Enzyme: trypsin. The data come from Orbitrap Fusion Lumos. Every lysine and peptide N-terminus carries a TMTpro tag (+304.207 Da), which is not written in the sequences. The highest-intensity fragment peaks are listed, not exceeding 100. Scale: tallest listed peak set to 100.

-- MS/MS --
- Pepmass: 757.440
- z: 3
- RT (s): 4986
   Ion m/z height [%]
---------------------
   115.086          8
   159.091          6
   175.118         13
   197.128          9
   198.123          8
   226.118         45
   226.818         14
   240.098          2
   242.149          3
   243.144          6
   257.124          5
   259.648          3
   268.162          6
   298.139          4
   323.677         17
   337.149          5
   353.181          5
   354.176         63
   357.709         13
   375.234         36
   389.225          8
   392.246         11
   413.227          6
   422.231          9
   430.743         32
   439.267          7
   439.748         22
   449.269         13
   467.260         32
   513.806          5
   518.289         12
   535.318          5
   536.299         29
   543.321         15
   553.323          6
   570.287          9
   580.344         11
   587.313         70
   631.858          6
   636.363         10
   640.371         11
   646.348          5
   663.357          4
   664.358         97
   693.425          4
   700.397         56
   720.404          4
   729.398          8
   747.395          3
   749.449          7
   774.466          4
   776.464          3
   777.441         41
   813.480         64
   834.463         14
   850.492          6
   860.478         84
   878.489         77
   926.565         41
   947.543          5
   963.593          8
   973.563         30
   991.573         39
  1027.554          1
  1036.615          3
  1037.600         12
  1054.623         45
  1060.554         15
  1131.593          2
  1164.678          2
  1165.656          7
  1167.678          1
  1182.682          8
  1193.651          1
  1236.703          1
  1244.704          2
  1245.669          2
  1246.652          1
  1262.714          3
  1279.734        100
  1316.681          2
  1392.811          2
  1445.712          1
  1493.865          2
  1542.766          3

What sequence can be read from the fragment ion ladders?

Precursor m/z 757.440, charge 3+, neutral mass 2269.298 Da.

Series: y; read from: C-terminus; start: water plus a proton (19.018):
y1 175.118: +156.100 = R
y3 375.234: +200.116 = tentatively L/I + S, or T + V, order unknown
y5 587.313: +212.079 = tentatively D + P, order unknown
y6 700.397: +113.084 = L/I
y7 813.480: +113.083 = L/I
y8 926.565: +113.085 = L/I
y9 1054.623: +128.058 = Q
y10 1182.682: +128.059 = Q
y11 1279.734: +97.052 = P
y12 1392.811: +113.077 = L/I
y13 1493.865: +101.054 = T
What remains between the final y ion and the whole peptide (MH+)? 776.44 = residues not identified by this step

b ions in order from the N-terminus, measured from a proton (1.007):
b1 392.246: +391.239 = S with the terminal +304.21
b2 449.269: +57.023 = G
b3 536.299: +87.030 = S
b4 664.358: +128.059 = Q
b5 777.441: +113.083 = L/I
b6 878.489: +101.048 = T
b7 991.573: +113.084 = L/I

Result: SGSQLTLPQQLLL[212.079][200.116]R, incomplete where a mass is shown. Each L may be isoleucine.

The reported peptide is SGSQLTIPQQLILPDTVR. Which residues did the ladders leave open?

The gap of 212.079 is PD, calculated 212.080.
The gap of 200.116 is TV, calculated 200.116.
The whole peptide comes to 2269.297 Da, against 2269.298 measured.

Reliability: very high
Fragment assignments:
mz,ion
175.118,y1
198.123,PQ-CO internal
226.118,PQ internal
242.149,QL internal
257.124,QQ internal
354.176,PQQ internal
375.234,y3
392.246,b1
449.269,b2
467.260,IPQQ internal
518.289,b3-H2O
536.299,b3
570.287,y5-NH3
580.344,PQQLI internal
587.313,y5
631.858,y11-NH3++
636.363,a4
640.371,y11++
646.348,b4-H2O
664.358,b4
693.425,PQQLIL internal
700.397,y6
749.449,a5
777.441,b5
813.480,y7
850.492,a6
860.478,b6-H2O
878.489,b6
926.565,y8
973.563,b7-H2O
991.573,b7
1036.615,y9-H2O
1037.600,y9-NH3
1054.623,y9
1164.678,y10-H2O
1165.656,y10-NH3
1182.682,y10
1262.714,y11-NH3
1279.734,y11
1392.811,y12
1493.865,y13